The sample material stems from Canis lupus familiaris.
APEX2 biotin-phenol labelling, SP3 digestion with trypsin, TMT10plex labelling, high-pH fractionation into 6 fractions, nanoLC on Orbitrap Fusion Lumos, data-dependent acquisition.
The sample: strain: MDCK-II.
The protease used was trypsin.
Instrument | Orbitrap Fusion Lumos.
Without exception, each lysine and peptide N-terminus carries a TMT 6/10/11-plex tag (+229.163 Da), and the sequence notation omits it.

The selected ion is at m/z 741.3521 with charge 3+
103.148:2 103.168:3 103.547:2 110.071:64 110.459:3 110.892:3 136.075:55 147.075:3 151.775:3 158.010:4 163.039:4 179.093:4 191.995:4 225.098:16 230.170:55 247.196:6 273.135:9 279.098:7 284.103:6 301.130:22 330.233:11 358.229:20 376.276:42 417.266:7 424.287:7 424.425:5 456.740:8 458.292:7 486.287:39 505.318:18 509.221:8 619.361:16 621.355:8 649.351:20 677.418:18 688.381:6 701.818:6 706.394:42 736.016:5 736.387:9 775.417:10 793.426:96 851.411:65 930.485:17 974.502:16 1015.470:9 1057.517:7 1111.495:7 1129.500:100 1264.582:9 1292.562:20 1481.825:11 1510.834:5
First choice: QQYSDYDYHSSNEK (0.99)
PTMs: only the fixed ones | Formula: C91[13C]8H142N22[15N]2O34 | Precursor mass error: +0.7 ppm | Cleavages seen: 12 of 13 | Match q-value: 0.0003
Fragment annotation:
- 1129.50: b7
- 793.43: y5
- 851.41: b5
- 110.07: immonium H
- 230.17: intact tag
- 136.08: immonium Y
- 706.39: y4
- 376.28: y1
- 486.29: b2
- 301.13: int YH
- 649.35: b3
- 1292.56: b8
- 358.23: b1
- 505.32: y2
- 930.49: y6
- 619.36: y3
- 225.10: int HS
- 330.23: a1
- 775.42: y5-H2O
- 736.39: b4
- 273.14: int YH-CO
- 456.74: y6-H2O++
- 621.36: a3
- 279.10: int DY
- 458.29: a2
- 1111.50: b7-H2O
- 688.38: y4-H2O